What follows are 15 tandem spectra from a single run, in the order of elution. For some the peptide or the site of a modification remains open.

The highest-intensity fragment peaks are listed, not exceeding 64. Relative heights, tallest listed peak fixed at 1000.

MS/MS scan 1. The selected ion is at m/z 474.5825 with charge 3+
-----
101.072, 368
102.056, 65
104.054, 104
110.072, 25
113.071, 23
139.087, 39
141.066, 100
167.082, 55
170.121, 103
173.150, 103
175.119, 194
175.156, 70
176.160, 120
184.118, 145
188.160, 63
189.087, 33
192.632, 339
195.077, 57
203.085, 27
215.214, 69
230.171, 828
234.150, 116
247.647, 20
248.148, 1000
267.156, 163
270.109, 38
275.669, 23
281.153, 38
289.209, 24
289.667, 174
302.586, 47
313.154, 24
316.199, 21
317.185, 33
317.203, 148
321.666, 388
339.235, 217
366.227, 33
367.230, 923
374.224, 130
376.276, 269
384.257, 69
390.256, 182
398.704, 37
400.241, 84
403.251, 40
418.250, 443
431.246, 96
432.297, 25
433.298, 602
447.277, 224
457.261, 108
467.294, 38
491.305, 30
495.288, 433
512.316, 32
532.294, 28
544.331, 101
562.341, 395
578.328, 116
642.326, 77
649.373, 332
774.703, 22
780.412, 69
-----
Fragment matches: 101.072 = imm. Q, 102.056 = imm. E, 104.054 = imm. M, 110.072 = imm. H, 184.118 = b1++, 230.171 = cleaved tag, 248.148 = b2++, 313.154 = b3-NH3++, 321.666 = b3++, 339.235 = a1, 367.230 = b1, 376.276 = y1, 433.298 = y2, 467.294 = a2, 495.288 = b2, 544.331 = y3-H2O, 562.341 = y3, 578.328 = b3-CH4SO, 642.326 = b3, 649.373 = y4, 780.412 = y5
Proposed sequence: (tmt)-HQM(ox)MSEGK(tmt), probability 99%
Modifications: a TMT 6/10/11-plex tag on the N-terminus, oxidation on M3 and a TMT 6/10/11-plex tag on K8
Protein: Titin (Ttn, A2ASS6)
Residues: 14746-14753

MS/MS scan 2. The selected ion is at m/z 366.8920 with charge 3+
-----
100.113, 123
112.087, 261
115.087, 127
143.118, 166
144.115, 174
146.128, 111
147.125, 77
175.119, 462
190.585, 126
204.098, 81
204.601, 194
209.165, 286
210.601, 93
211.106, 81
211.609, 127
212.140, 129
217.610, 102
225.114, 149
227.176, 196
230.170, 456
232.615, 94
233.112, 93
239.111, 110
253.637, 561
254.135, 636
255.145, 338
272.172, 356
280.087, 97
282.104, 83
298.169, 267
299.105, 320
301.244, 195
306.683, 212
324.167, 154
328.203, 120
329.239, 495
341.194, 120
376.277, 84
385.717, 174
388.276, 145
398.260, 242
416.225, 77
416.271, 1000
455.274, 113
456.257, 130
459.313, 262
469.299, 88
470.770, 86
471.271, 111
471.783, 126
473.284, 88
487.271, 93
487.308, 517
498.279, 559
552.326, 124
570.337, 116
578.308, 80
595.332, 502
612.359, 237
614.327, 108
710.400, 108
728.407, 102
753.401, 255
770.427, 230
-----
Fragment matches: 112.087 = imm. R-NH3, 175.119 = y1, 230.170 = cleaved tag, 255.145 = y2-NH3, 272.172 = y2, 298.169 = y5-NH3++, 301.244 = a1, 306.683 = y5++, 329.239 = b1, 341.194 = internal-PSR, 385.717 = y7++, 388.276 = a2, 398.260 = b2-H2O, 416.271 = b2, 459.313 = a3, 469.299 = b3-H2O, 487.308 = b3, 498.279 = y4-NH3, 595.332 = y5-NH3, 612.359 = y5, 753.401 = y7-NH3, 770.427 = y7
Proposed sequence: (tmt)-VSAPSRPR, probability 99%
Modifications: a TMT 6/10/11-plex tag on the N-terminus
Protein: Smoothelin-like protein 1 (Smtnl1, Q99LM3)
Residues: 300-307

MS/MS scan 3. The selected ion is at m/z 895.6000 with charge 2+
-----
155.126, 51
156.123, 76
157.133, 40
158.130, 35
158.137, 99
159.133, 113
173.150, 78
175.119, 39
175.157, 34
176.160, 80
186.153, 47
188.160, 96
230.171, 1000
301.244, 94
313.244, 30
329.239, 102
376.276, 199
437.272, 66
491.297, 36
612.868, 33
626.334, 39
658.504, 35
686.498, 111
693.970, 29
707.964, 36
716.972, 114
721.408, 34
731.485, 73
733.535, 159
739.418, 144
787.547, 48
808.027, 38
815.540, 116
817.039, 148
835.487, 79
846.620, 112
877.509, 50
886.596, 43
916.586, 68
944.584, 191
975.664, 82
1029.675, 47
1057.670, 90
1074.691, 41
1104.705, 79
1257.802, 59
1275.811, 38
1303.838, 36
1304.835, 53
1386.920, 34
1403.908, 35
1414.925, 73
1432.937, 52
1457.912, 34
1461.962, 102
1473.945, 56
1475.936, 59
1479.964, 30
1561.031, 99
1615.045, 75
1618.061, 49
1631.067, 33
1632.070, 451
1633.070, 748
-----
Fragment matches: 230.171 = cleaved tag, 301.244 = a1, 329.239 = b1, 376.276 = y1, 658.504 = a2, 686.498 = b2, 707.964 = b6++, 731.485 = y6++, 733.535 = y2, 787.547 = a3, 815.540 = b3, 846.620 = y3, 886.596 = precursor-H2O++, 916.586 = a4, 944.584 = b4, 975.664 = y4, 1029.675 = a5, 1057.670 = b5, 1104.705 = y5, 1414.925 = b6, 1461.962 = y6
Proposed sequence: (tmt)-VK(tmt)EEIK(tmt)K(tmt), probability 99%
Modifications: a TMT 6/10/11-plex tag on the N-terminus, a TMT 6/10/11-plex tag on K2, a TMT 6/10/11-plex tag on K6 and a TMT 6/10/11-plex tag on K7

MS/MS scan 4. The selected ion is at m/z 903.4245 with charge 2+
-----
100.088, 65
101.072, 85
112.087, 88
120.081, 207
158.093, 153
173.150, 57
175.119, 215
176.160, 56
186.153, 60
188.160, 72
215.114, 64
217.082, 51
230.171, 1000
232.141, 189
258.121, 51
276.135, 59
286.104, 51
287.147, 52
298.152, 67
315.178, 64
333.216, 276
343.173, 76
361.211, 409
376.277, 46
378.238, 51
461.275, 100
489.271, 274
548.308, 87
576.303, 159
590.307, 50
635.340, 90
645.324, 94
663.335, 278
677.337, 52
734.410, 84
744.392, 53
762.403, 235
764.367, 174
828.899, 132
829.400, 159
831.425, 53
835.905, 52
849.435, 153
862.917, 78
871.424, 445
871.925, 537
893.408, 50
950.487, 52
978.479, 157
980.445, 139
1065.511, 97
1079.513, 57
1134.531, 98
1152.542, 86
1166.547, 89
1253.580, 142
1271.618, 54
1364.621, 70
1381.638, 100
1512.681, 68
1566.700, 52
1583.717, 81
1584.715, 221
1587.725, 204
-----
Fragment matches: 101.072 = imm. Q, 112.087 = imm. R-NH3, 120.081 = imm. F, 158.093 = y1-NH3, 175.119 = y1, 215.114 = y2-NH3, 230.171 = cleaved tag, 232.141 = y2, 315.178 = y3-CH4SO, 333.216 = a1, 361.211 = b1, 461.275 = a2, 489.271 = b2, 548.308 = a3, 576.303 = b3, 590.307 = y5-CH4SO, 635.340 = a4, 645.324 = b4-H2O, 663.335 = b4, 677.337 = y6-CH4SO, 734.410 = a5, 744.392 = b5-H2O, 762.403 = b5, 764.367 = y7-CH4SO, 831.425 = b6-H2O, 849.435 = b6, 871.424 = precursor-CH4SO++, 871.925 = precursor-CH4SO++ 13C, 893.408 = y8-CH4SO, 950.487 = a7, 978.479 = b7, 980.445 = y9-CH4SO, 1065.511 = b8, 1079.513 = y10-CH4SO, 1134.531 = b9-H2O, 1152.542 = b9, 1166.547 = y11-CH4SO, 1253.580 = y12-CH4SO, 1381.638 = y13-CH4SO
Proposed sequence: (tmt)-MQSSVSESSFQM(ox)GR, probability 99%
Modifications: a TMT 6/10/11-plex tag on the N-terminus and oxidation on M12
Protein: Synaptopodin-2 (Synpo2, Q91YE8)
Residues: 538-551

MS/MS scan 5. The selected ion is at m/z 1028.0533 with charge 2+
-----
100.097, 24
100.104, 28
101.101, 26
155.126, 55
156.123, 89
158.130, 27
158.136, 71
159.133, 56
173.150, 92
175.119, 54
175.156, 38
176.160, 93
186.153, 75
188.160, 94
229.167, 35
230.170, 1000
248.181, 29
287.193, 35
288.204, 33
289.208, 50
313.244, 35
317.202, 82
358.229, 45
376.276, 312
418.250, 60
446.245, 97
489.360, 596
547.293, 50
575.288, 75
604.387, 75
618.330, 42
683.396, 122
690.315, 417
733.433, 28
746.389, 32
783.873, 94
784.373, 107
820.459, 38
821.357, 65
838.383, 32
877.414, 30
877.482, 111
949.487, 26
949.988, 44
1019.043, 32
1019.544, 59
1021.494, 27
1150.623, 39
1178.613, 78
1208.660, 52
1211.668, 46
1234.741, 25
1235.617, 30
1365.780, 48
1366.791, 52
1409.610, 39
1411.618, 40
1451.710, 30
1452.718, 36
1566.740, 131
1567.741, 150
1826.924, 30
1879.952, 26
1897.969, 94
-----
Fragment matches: 230.170 = cleaved tag, 289.208 = a1, 317.202 = b1, 376.276 = y1, 418.250 = a2, 446.245 = b2, 489.360 = y2, 547.293 = a3, 575.288 = b3, 604.387 = y3, 683.396 = y8++, 690.315 = b4, 733.433 = y4, 783.873 = b10++, 784.373 = b10++ 13C, 820.459 = y5, 821.357 = b5, 877.482 = y6, 1019.043 = precursor-H2O++, 1019.544 = precursor-NH3++, 1150.623 = a6, 1178.613 = b6, 1234.741 = y7, 1365.780 = y8, 1366.791 = y8 13C, 1451.710 = b9, 1452.718 = b9 13C, 1566.740 = b10, 1567.741 = b10 13C
Proposed sequence: (tmt)-SEEDMK(tmt)GSEDLK(tmt), probability 99%
Modifications: a TMT 6/10/11-plex tag on the N-terminus, a TMT 6/10/11-plex tag on K6 and a TMT 6/10/11-plex tag on K12
Protein: Myoglobin (Mb, P04247)
Residues: 52-63

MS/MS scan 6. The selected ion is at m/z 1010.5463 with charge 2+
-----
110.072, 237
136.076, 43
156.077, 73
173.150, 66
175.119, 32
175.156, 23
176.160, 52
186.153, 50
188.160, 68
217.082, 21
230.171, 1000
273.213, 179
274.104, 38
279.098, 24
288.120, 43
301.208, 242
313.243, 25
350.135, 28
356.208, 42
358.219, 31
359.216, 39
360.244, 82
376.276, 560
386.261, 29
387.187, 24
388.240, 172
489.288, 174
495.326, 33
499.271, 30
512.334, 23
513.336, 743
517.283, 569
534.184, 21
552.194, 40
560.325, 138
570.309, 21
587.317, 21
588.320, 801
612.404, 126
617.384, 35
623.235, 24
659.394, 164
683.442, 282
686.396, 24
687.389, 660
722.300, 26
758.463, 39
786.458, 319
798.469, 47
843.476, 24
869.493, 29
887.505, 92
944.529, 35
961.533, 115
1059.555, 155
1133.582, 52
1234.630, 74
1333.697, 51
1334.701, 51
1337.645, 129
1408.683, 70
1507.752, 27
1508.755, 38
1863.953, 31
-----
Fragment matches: 110.072 = imm. H, 136.076 = imm. Y, 217.082 = internal-SE, 230.171 = cleaved tag, 273.213 = a1, 274.104 = internal-TGD, 279.098 = internal-DY, 288.120 = internal-SEA, 301.208 = b1, 350.135 = internal-YDA, 360.244 = a2, 376.276 = y1, 387.187 = internal-SEAV, 388.240 = b2, 489.288 = a3, 495.326 = y2-H2O, 499.271 = b3-H2O, 513.336 = y2, 517.283 = b3, 560.325 = a4, 570.309 = b4-H2O, 588.320 = b4, 612.404 = y3, 659.394 = a5, 683.442 = y4, 687.389 = b5, 758.463 = a6, 786.458 = b6, 798.469 = y5, 869.493 = b7-H2O, 887.505 = b7, 944.529 = b8, 961.533 = y6, 1059.555 = b9, 1133.582 = y8, 1234.630 = y9, 1333.697 = y10, 1334.701 = y10 13C, 1337.645 = b11, 1408.683 = b12, 1507.752 = b13, 1508.755 = b13 13C
Proposed sequence: (tmt)-ASEAVVTGDYDAVHK(tmt), probability 99%
Modifications: a TMT 6/10/11-plex tag on the N-terminus and a TMT 6/10/11-plex tag on K15
Protein: Myomesin-3 (Myom3, A2ABU4)
Residues: 462-476

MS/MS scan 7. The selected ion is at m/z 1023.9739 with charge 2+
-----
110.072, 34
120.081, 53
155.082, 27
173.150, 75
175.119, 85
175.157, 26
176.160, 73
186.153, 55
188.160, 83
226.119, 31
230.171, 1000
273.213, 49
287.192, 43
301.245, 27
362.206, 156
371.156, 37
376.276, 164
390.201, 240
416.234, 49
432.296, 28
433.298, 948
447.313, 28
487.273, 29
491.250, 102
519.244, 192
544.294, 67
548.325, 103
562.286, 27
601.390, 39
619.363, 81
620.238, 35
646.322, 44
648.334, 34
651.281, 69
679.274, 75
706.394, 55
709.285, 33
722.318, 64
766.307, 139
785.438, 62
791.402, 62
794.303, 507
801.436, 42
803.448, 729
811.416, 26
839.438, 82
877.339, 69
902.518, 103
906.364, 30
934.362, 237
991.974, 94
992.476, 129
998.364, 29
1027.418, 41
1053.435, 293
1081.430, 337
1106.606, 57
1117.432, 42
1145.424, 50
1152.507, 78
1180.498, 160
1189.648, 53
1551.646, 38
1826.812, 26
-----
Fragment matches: 120.081 = imm. F, 230.171 = cleaved tag, 362.206 = a1, 371.156 = internal-PSAD, 376.276 = y1, 390.201 = b1, 433.298 = y2, 491.250 = a2, 519.244 = b2, 548.325 = y3, 619.363 = y4, 651.281 = a3, 679.274 = b3, 706.394 = y5, 766.307 = a4, 785.438 = y6-H2O, 794.303 = b4, 803.448 = y6, 877.339 = b5-CH4SO, 902.518 = y7, 934.362 = b6-CH4SO, 991.974 = precursor-CH4SO++, 992.476 = precursor-CH4SO++ 13C, 998.364 = b6, 1081.430 = b7-CH4SO, 1106.606 = y9, 1117.432 = a7, 1145.424 = b7, 1180.498 = b8-CH4SO, 1189.648 = y10-CH4SO
Proposed sequence: (tmt)-C(cam)EC(cam)DM(ox)GFVPSADGK(tmt), probability 99%
Modifications: a TMT 6/10/11-plex tag on the N-terminus, carbamidomethylation on C1, carbamidomethylation on C3, oxidation on M5 and a TMT 6/10/11-plex tag on K14
Protein: Fibrillin-1 (Fbn1, Q61554)
Residues: 1431-1444

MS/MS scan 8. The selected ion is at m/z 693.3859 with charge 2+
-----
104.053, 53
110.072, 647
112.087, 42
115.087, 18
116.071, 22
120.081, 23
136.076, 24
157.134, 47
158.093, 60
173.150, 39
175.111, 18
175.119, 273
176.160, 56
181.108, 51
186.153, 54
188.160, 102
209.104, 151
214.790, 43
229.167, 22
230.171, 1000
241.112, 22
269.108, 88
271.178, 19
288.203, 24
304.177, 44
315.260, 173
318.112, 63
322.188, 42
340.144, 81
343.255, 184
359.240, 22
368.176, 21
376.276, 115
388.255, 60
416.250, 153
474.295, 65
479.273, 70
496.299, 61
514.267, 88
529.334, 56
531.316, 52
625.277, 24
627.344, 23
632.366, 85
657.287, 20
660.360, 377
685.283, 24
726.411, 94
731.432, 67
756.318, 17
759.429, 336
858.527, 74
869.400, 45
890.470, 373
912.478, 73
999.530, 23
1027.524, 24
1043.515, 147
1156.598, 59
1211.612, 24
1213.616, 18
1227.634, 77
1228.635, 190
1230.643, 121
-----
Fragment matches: 104.053 = imm. M, 110.072 = imm. H, 112.087 = imm. R-NH3, 158.093 = y1-NH3, 175.119 = y1, 181.108 = internal-HA-CO, 209.104 = internal-HA, 230.171 = cleaved tag, 241.112 = internal-MH-CO, 269.108 = internal-MH, 271.178 = y2-NH3, 288.203 = y2, 315.260 = a1, 318.112 = internal-MGE, 322.188 = internal-HAL, 340.144 = internal-MHA, 343.255 = b1, 359.240 = y3, 368.176 = internal-VMH, 474.295 = b2, 479.273 = y4-NH3, 496.299 = y4, 514.267 = b7++, 531.316 = b3, 627.344 = y5, 632.366 = a4, 660.360 = b4, 726.411 = y6, 731.432 = a5, 759.429 = b5, 890.470 = b6, 912.478 = y8, 999.530 = a7, 1027.524 = b7, 1043.515 = y9
Proposed sequence: (tmt)-IMGEVMHALR, probability 99%
Modifications: a TMT 6/10/11-plex tag on the N-terminus
Protein: LIM domain-binding protein 3 (Ldb3, Q9JKS4)
Residues: 613-622

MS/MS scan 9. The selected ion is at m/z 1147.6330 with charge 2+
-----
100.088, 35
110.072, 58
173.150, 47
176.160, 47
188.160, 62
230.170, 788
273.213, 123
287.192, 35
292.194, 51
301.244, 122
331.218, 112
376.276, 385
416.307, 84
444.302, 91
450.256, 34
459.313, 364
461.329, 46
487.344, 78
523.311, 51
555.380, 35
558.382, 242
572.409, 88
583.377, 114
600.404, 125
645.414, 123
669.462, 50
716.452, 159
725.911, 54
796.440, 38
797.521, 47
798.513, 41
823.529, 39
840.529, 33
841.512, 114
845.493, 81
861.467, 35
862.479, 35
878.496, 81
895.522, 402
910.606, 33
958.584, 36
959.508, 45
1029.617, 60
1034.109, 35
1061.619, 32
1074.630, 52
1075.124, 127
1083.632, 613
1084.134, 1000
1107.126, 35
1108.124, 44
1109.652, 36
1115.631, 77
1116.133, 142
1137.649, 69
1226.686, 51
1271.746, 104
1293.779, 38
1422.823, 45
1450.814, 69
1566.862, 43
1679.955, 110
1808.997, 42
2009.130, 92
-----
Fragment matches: 230.170 = cleaved tag, 331.218 = b1, 376.276 = y1, 416.307 = a2, 444.302 = b2, 459.313 = y2-CH4SO, 523.311 = y2, 558.382 = y3-CH4SO, 572.409 = a3, 583.377 = b3-NH3, 600.404 = b3, 645.414 = y4-CH4SO, 716.452 = y5-CH4SO, 845.493 = y6-CH4SO, 895.522 = b6-CH4SO, 958.584 = y7-CH4SO, 1029.617 = y8-CH4SO, 1115.631 = precursor-CH4SO++, 1116.133 = precursor-CH4SO++ 13C, 1137.649 = b8-CH4SO, 1271.746 = y10-CH4SO, 1450.814 = b11-CH4SO
Proposed sequence: (tmt)-TIRPM(ox)DIEAIEASVM(ox)K(tmt), probability 90%
Modifications: a TMT 6/10/11-plex tag on the N-terminus, oxidation on M5, oxidation on M15 and a TMT 6/10/11-plex tag on K16
Protein: Pyruvate dehydrogenase E1 component subunit beta, mitochondrial (Pdhb, Q9D051)
Residues: 270-285

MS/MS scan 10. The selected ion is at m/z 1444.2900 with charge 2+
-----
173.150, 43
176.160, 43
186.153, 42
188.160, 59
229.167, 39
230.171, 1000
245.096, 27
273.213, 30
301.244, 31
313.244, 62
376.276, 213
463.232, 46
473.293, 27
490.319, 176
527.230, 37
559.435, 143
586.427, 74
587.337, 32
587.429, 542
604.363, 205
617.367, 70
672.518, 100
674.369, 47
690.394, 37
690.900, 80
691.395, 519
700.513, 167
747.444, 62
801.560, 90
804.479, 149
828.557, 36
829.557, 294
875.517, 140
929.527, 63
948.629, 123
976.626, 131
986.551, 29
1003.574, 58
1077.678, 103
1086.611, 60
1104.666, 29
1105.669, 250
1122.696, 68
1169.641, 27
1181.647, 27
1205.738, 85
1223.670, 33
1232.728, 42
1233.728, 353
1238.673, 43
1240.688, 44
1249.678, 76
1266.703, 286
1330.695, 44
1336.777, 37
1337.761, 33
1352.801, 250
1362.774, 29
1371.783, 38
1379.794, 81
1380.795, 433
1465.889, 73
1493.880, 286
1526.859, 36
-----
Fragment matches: 230.171 = cleaved tag, 245.096 = internal-PM(ox), 376.276 = y1, 473.293 = y2-NH3, 490.319 = y2, 559.435 = a1, 587.337 = y3-NH3, 587.429 = b1, 604.363 = y3, 672.518 = a2, 674.369 = y4-NH3, 691.395 = y4, 700.513 = b2, 801.560 = a3, 804.479 = y5, 829.557 = b3, 875.517 = y6, 948.629 = a4, 976.626 = b4, 986.551 = y7-NH3, 1003.574 = y7, 1077.678 = a5, 1086.611 = y8-CH4SO, 1105.669 = b5, 1205.738 = a6, 1233.728 = b6, 1330.695 = y10-CH4SO, 1352.801 = a7, 1362.774 = b7-H2O, 1380.795 = b7, 1465.889 = a8, 1493.880 = b8
Proposed sequence: (tmt)-K(tmt)IEFEQFLPM(ox)M(ox)QAISNNK(tmt), probability 99%
Modifications: a TMT 6/10/11-plex tag on the N-terminus, a TMT 6/10/11-plex tag on K1, oxidation on M10, oxidation on M11 and a TMT 6/10/11-plex tag on K18
Protein: Myosin light chain 1/3, skeletal muscle isoform (Myl1, P05977)
Residues: 101-118

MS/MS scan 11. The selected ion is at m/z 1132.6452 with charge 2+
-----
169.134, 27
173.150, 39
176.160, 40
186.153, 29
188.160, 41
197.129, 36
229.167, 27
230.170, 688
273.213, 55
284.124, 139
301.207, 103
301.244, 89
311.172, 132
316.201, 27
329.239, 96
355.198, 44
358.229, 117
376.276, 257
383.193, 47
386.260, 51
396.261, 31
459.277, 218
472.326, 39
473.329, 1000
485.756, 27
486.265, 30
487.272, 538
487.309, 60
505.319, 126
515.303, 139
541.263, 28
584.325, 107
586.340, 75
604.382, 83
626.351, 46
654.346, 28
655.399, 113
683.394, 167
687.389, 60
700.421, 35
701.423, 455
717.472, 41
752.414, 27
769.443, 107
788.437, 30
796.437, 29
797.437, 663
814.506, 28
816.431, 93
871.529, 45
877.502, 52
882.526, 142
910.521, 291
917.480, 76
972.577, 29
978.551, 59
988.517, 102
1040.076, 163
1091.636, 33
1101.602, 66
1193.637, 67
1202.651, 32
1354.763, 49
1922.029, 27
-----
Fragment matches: 169.134 = internal-PV-CO, 197.129 = internal-PV, 230.170 = cleaved tag, 273.213 = a1, 284.124 = internal-GEP, 301.207 = b1, 311.172 = internal-PVN, 358.229 = b2, 376.276 = y1, 383.193 = internal-GEPV, 459.277 = a3, 473.329 = y2, 487.272 = b3, 541.263 = internal-PADVTG, 584.325 = b4, 655.399 = a5, 683.394 = b5, 701.423 = y4, 769.443 = a6, 797.437 = b6, 814.506 = y5, 871.529 = y6, 882.526 = a7, 910.521 = b7, 972.577 = y7, 1193.637 = b10, 1354.763 = y11
Proposed sequence: (tmt)-AGEPVNIPADVTGLPMPK(tmt), probability 99%
Modifications: a TMT 6/10/11-plex tag on the N-terminus and a TMT 6/10/11-plex tag on K18
Protein: Titin (Ttn, A2ASS6)
Residues: 17201-17218

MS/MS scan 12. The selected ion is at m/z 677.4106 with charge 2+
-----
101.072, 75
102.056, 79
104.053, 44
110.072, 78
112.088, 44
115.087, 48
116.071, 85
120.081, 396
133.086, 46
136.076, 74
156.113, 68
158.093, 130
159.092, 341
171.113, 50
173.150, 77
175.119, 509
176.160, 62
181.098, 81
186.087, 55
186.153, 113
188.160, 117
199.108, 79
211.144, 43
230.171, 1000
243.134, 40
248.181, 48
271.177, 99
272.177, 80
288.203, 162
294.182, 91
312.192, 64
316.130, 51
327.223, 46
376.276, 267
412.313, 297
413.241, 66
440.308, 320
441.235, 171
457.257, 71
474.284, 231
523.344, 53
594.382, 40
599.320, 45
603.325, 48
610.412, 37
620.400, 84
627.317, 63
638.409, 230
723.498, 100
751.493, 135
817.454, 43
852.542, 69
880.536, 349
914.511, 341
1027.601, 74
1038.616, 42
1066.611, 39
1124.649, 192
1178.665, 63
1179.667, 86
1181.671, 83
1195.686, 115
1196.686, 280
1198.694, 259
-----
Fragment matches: nothing assigned
Proposed sequence: no reliable match

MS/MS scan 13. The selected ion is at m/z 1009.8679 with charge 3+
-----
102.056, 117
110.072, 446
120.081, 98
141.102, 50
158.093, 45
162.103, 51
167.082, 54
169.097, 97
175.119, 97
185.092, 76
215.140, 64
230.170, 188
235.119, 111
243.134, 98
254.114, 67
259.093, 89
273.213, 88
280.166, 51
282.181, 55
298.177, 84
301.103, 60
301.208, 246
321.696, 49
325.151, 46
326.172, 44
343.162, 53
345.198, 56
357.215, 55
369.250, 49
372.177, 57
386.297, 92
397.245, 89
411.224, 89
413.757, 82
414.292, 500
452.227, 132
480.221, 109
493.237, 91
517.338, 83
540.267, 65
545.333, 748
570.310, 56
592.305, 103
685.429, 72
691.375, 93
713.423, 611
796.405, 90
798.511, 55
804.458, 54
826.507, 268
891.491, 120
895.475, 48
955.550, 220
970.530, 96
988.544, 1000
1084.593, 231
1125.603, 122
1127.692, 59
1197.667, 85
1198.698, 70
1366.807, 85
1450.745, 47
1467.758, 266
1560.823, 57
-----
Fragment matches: 102.056 = imm. E, 110.072 = imm. H, 120.081 = imm. F, 141.102 = internal-PA-CO, 158.093 = y1-NH3, 167.082 = internal-PS-H2O, 169.097 = internal-PA, 175.119 = y1, 185.092 = internal-PS, 215.140 = internal-LT, 230.170 = cleaved tag, 235.119 = internal-HP, 243.134 = internal-LE, 259.093 = internal-EE, 273.213 = a1, 280.166 = internal-PSL-H2O, 282.181 = internal-PAL, 298.177 = internal-PSL, 301.208 = b1, 343.162 = internal-PSSA, 372.177 = internal-LEE, 386.297 = a2, 397.245 = internal-PSLV, 411.224 = internal-PALE, 414.292 = b2, 480.221 = internal-PSSAH, 493.237 = y5, 517.338 = a3, 540.267 = internal-PALEE, 545.333 = b3, 592.305 = y6, 685.429 = a5, 691.375 = y7, 713.423 = b5, 798.511 = a6, 804.458 = y8, 826.507 = b6, 891.491 = y9, 955.550 = b7, 970.530 = y10-H2O, 988.544 = y10, 1084.593 = b8, 1125.603 = y11, 1197.667 = b9, 1467.758 = y15, 1560.823 = b12
Proposed sequence: (tmt)-ALMPALEELTFDPSSAHPSLVVSSSGR, probability 99%
Modifications: a TMT 6/10/11-plex tag on the N-terminus
Protein: Tripartite motif-containing protein 72 (Trim72, Q1XH17)
Residues: 283-309

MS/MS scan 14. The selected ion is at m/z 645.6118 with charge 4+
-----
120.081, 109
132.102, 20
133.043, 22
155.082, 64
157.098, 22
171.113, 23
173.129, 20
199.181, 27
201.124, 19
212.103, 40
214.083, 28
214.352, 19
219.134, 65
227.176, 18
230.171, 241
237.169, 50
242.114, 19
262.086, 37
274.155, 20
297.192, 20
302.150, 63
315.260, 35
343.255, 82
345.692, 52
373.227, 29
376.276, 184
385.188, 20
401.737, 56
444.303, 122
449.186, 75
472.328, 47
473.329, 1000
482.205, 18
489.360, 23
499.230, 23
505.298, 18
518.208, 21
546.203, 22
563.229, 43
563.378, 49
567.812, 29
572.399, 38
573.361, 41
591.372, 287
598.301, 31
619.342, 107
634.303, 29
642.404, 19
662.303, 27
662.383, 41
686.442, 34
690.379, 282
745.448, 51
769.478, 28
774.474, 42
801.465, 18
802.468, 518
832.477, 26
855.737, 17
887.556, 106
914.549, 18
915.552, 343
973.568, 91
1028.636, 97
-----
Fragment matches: 120.081 = imm. F, 133.043 = imm. C(cam), 155.082 = internal-PG, 171.113 = internal-GL, 199.181 = internal-LL-CO, 212.103 = internal-PGG, 227.176 = internal-LL, 230.171 = cleaved tag, 237.169 = y2++, 242.114 = internal-SPG, 262.086 = internal-M(ox)N, 302.150 = internal-FPG, 315.260 = a1, 343.255 = b1, 376.276 = y1, 444.303 = b2, 449.186 = internal-PGFM(ox), 473.329 = y2, 563.229 = internal-PGFM(ox)N, 563.378 = a3, 567.812 = y8++, 572.399 = y3, 573.361 = b3-H2O, 591.372 = b3, 662.303 = internal-PGFM(ox)NV, 686.442 = y4, 745.448 = b5, 769.478 = y5-CH4SO, 774.474 = a6, 802.468 = b6, 887.556 = a7, 915.552 = b7, 973.568 = y7-CH4SO, 1028.636 = b8
Proposed sequence: (tmt)-LTFPGGLLIGC(cam)SPGFM(ox)NVPK(tmt), probability 99%
Modifications: a TMT 6/10/11-plex tag on the N-terminus, carbamidomethylation on C11, oxidation on M16 and a TMT 6/10/11-plex tag on K20
Protein: Electron transfer flavoprotein-ubiquinone oxidoreductase, mitochondrial (Etfdh, Q921G7)
Residues: 376-395

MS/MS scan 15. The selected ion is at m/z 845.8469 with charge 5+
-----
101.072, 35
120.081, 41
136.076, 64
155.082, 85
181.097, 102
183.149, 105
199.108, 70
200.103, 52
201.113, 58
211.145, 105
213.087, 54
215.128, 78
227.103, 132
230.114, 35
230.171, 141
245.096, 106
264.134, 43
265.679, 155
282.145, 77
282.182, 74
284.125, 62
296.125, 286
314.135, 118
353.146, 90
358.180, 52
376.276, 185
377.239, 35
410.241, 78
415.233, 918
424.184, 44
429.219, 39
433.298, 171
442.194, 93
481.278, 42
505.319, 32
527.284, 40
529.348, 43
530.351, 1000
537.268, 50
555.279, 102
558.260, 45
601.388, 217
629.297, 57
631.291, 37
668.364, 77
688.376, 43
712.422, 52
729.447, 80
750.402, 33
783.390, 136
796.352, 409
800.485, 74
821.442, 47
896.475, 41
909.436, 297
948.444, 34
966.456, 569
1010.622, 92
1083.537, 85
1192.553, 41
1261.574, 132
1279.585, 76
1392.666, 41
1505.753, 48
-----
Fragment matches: 101.072 = imm. Q, 120.081 = imm. F, 155.082 = internal-GP, 181.097 = internal-PT-H2O, 183.149 = internal-LP-CO, 199.108 = internal-PT, 200.103 = internal-AQ, 211.145 = internal-LP, 213.087 = internal-PD, 227.103 = internal-PE, 230.114 = internal-TQ, 230.171 = cleaved tag, 245.096 = internal-PM(ox), 265.679 = y3++, 282.182 = internal-PLA, 284.125 = internal-GPE, 296.125 = internal-PES-H2O, 314.135 = internal-PES, 358.180 = internal-PM(ox)L, 376.276 = y1, 377.239 = b1, 410.241 = internal-PLAQ, 429.219 = internal-PM(ox)LA, 433.298 = y2, 442.194 = internal-PDTQ, 481.278 = internal-PLAQA, 530.351 = y3, 537.268 = b2, 555.279 = internal-PDTQL, 558.260 = internal-PM(ox)LAE, 601.388 = y4, 629.297 = internal-PM(ox)LAEA, 668.364 = internal-PDTQLL, 712.422 = y5-NH3, 729.447 = y5, 796.352 = b5, 800.485 = y6, 909.436 = b6, 948.444 = b7-H2O, 966.456 = b7, 1010.622 = y8, 1192.553 = b9, 1261.574 = b10-H2O, 1279.585 = b10, 1392.666 = b11, 1505.753 = b12
Proposed sequence: (tmt)-FC(cam)SGDLGPESILPDTQLLDPM(ox)LAEAPTTPLAQAPGK(tmt), probability 90%
Modifications: a TMT 6/10/11-plex tag on the N-terminus, carbamidomethylation on C2, oxidation on M21 and a TMT 6/10/11-plex tag on K36
Protein: Long-chain fatty acid transport protein 1 (Slc27a1, Q60714)
Residues: 203-238

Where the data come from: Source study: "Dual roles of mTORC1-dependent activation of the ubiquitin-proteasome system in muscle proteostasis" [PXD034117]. The sample analysed here came from Mus musculus. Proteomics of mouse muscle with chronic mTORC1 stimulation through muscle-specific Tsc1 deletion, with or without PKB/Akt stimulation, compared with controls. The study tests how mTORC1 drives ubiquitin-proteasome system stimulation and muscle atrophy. Gastrocnemius or tibialis anterior lysed in SDC, trypsin digested, TMT 10-plex labeled, high-pH fractionated into 12 fractions; nanoLC (EASY-nLC 1000, C18, 90 min gradient) on Q Exactive HF, HCD. Sample details: material: skeletal muscle. Cleavage enzyme: trypsin. These spectra were measured on Q Exactive HF.